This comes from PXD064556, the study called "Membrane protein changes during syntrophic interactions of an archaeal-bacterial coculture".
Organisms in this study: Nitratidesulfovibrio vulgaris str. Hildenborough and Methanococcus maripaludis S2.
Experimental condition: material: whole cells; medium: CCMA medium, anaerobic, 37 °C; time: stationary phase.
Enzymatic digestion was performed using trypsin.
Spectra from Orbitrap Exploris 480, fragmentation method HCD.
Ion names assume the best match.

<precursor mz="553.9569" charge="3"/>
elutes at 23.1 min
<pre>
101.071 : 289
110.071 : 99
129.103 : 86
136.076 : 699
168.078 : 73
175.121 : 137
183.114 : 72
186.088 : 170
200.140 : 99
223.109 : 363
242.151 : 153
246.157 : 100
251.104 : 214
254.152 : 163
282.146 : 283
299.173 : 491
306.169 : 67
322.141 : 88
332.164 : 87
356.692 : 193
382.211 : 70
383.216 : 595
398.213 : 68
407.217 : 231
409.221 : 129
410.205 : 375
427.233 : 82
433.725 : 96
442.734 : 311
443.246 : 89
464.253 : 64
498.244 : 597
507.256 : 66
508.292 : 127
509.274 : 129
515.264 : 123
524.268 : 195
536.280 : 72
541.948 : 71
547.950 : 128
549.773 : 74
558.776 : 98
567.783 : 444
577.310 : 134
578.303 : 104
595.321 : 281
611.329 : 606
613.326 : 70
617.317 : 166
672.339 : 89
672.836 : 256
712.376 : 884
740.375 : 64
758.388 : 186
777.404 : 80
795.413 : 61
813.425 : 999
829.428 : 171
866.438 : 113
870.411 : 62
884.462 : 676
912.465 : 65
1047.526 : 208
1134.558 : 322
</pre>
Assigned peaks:
y1	175.121
y2	246.157
y3	383.216
y4	498.244
y5	611.329
y5(2+)	306.169
y6	712.376
y6(2+)	356.692
y7	813.425
y7(2+)	407.217
y8	884.462
y8(2+)	442.734
y9	1047.526
y9(2+)	524.268
y10	1134.558
y10(2+)	567.783
y11(2+)	617.317
b2	186.088
b3	299.173
b4	427.233
y7-H2O	795.413
y7-H2O(2+)	398.213
y8-H2O(2+)	433.725
y9-H2O(2+)	515.264
y10-H2O(2+)	558.776
y12-H2O(2+)	672.339
y12-NH3(2+)	672.836
b2-H2O	168.078
b3-NH3	282.146
b4-H2O	409.221
b4-NH3	410.205
b5-H2O	508.292
b5-NH3	509.274
b6-H2O	595.321
b7-H2O	758.388
b8-H2O	829.428
a1	101.071
parent-H2O(3+)	547.950
internal-SY-CO	223.109
internal-LQ	242.151
internal-SY	251.104
internal-SYA	322.141
immonium H	110.071
immonium Y	136.076
Peptide matches:
  QGLQVSYATTLDHAR [99%]
Formula: C71H114N22O24
Error: +6.8 ppm
Intensity explained: 88%
Cleavages seen: 13 of 14
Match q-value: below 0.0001
Organism: Nitratidesulfovibrio vulgaris
Observed mass: 1658.849 Da
Order taken from the database: Q1-G2